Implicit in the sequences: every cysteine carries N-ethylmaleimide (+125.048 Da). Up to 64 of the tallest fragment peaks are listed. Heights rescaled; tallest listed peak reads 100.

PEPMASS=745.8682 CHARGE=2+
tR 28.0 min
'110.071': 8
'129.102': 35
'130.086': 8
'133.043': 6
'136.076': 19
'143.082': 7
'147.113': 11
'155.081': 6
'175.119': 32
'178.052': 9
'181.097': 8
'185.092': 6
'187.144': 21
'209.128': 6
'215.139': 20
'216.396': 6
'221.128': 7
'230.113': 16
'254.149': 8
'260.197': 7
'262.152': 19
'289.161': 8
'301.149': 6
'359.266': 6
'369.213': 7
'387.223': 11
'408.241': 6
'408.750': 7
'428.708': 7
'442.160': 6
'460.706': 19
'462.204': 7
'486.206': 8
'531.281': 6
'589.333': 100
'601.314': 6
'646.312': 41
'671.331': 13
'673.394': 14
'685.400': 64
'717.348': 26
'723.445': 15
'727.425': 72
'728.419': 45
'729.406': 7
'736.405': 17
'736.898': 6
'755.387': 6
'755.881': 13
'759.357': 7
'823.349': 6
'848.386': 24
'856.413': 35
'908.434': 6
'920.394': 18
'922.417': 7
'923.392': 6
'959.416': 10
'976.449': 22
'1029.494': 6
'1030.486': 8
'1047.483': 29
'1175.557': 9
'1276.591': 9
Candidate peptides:
* TLTQAQMAPATDSR [secure]
Molecular formula: C60H103N19O23S
Calculated mass: 1489.7195 Da
Mass error: +1.6 ppm
Explained intensity: 27%
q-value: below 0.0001
Source protein: Solute carrier family 25 member 34 (Slc25a34, Q5XIF9)
Location: 2-15
Order taken from the database: T1-L2, P9-D12
Labelled peaks:
646.31 y6
175.12 y1
1047.48 y10
717.35 y7
848.39 y8
976.45 y9
187.14 a2
215.14 b2
262.15 y2
959.42 y9-NH3
1175.56 y11
1276.59 y12
1029.49 y10-H2O
301.15 int(TQA)

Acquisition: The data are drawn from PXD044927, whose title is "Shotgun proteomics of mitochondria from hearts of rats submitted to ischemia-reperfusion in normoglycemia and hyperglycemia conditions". Biological source: Rattus norvegicus. Experimental condition: material: cardiac mitochondria; treatment: ex vivo ischemia-reperfusion; medium: hyperglycemic Krebs-Henseleit buffer. Enzymatic digestion was performed using trypsin. Instrument | Q Exactive HF.